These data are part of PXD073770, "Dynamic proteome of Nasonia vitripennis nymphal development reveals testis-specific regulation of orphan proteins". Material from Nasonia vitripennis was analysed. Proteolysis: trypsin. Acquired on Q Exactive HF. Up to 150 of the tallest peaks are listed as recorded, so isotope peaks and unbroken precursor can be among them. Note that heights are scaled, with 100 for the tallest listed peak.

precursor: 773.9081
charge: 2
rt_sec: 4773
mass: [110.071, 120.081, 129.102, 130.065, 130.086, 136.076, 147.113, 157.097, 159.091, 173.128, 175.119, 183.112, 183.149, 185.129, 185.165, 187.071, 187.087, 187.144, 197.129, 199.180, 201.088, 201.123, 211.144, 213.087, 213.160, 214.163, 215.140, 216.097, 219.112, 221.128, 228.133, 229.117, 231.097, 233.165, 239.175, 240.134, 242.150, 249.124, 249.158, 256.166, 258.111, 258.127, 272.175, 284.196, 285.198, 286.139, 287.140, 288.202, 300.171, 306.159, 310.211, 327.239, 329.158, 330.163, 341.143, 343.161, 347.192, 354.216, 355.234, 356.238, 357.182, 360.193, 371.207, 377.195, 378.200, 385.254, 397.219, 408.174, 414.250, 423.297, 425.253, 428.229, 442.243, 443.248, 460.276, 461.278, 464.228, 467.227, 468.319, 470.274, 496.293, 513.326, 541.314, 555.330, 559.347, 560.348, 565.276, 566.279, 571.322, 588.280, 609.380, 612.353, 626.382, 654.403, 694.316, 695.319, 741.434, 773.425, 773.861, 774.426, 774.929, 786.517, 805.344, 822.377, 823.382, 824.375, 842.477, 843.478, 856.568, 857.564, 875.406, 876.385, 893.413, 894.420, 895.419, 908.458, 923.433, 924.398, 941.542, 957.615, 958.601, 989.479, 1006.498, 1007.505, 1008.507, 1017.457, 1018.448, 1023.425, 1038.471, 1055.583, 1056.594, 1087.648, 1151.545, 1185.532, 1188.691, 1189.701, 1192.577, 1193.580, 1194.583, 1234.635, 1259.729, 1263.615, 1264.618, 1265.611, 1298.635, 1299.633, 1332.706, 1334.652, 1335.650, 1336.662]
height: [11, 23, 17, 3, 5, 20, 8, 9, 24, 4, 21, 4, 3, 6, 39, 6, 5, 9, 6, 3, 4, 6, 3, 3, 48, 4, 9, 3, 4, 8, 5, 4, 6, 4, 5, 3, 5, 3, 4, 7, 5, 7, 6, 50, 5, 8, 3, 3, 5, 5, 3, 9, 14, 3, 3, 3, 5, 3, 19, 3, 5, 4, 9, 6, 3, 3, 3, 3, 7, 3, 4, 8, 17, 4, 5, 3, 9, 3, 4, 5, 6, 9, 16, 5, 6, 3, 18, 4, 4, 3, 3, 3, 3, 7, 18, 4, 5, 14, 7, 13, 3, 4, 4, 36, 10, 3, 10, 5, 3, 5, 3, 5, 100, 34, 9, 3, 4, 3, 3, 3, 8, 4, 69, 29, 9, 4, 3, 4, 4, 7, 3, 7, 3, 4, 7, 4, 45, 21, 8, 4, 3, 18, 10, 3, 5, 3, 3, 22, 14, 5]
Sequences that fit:
#1 VLAAWLAQETSAMR - very high
Calculated mass: 1545.7973 Da; Bond coverage: 12 of 13; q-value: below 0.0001; Stretches of unproven order: V1-L2
Ions assigned: 893.413 (y8) | 1006.498 (y9) | 284.196 (b3) | 213.160 (b2) | 1192.577 (y10) | 185.165 (a2) | 822.377 (y7) | 894.420 (y8+i) | 1007.505 (y9+i) | 159.091 (W immonium) | 1334.652 (y12) | 1193.580 (y10+i) | 175.119 (y1) | 355.234 (b4) | 694.316 (y6) | 565.276 (y5) | 1263.615 (y11) | 442.243 (int. LAAW) | 541.314 (b5) | 1335.650 (y12+i) | 823.382 (y7+i) | 1264.618 (y11+i) | 464.228 (y4) | 371.207 (int. AWL) | 327.239 (a4) | 1008.507 (y9+2i) | 895.419 (y8+2i) | 1194.583 (y10+2i) | 256.166 (int. LAA) | 654.403 (b6) | 272.175 (int. WL-CO) | 185.129 (int. LA) | 377.195 (y3) | 231.097 (int. ET) | 306.159 (y2) | 285.198 (b3+i) | 300.171 (int. WL) | 1336.662 (y12+2i) | 876.385 (y8-NH3) | 695.319 (y6+i) | 214.163 (b2+i) | 805.344 (y7-NH3) | 443.248 (int. LAAW+i) | 989.479 (y9-NH3) | 566.279 (y5+i) | 356.238 (b4+i) | 588.280 (y10-NH3^2) | 378.200 (y3+i) | 875.406 (y8-H2O) | 1265.611 (y11+2i) | 213.087 (int. ET-H2O)
Probable second peptide in the scan: VGEATETALIVLAEK, charge 2, m/z 772.43; its peaks: 147.113 (y1) | 157.097 (b2) | 286.139 (b3) | 347.192 (y3) | 460.276 (y4) | 559.347 (y5)